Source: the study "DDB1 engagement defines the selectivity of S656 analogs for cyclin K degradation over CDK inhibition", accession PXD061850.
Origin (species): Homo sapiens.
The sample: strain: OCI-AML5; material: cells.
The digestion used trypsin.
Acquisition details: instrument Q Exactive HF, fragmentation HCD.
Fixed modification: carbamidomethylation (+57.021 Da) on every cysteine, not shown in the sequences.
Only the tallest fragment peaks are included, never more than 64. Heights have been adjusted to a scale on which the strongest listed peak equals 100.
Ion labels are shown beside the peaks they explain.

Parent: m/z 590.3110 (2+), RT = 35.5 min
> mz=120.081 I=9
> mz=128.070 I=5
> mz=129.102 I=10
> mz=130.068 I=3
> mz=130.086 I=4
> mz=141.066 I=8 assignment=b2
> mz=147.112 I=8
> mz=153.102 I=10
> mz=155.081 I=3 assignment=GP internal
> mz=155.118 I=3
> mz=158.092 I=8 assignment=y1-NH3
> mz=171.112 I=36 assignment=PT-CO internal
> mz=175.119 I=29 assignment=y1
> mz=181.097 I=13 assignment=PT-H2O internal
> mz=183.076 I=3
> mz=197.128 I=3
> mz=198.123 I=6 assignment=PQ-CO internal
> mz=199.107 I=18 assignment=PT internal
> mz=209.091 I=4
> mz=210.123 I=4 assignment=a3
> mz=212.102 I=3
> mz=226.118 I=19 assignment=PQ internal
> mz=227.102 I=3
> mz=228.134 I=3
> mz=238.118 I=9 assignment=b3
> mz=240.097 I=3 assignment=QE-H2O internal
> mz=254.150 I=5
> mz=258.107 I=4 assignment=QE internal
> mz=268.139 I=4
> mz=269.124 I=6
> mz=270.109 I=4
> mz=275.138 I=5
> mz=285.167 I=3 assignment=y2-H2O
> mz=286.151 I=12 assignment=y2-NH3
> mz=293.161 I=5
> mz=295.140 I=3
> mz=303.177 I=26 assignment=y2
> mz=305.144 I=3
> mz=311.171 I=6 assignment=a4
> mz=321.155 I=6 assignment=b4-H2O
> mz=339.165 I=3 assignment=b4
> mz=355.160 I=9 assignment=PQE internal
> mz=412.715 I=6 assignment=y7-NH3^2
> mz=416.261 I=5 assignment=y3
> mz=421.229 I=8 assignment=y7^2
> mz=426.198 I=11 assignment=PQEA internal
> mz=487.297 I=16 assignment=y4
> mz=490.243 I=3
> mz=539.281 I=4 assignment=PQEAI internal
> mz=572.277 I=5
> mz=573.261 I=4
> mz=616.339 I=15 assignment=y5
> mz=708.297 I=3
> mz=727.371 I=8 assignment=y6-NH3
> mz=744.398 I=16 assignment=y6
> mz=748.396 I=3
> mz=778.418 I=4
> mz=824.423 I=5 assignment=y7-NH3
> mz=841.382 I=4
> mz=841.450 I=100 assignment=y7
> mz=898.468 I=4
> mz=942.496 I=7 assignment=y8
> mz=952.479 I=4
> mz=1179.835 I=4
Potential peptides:
  (+26.02)-GGPTPQEAIQR | 0.85
Modified residues: an acetaldehyde adduct on the N-terminus; Precursor error: +2.6 ppm; Bond coverage: 9 of 10; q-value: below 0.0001; Protein match: Charged multivesicular body protein 4b (CHMP4B, Q9H444); Protein's organism: Homo sapiens; Neutral mass: 1178.607 Da; Order taken from the database: G1-G2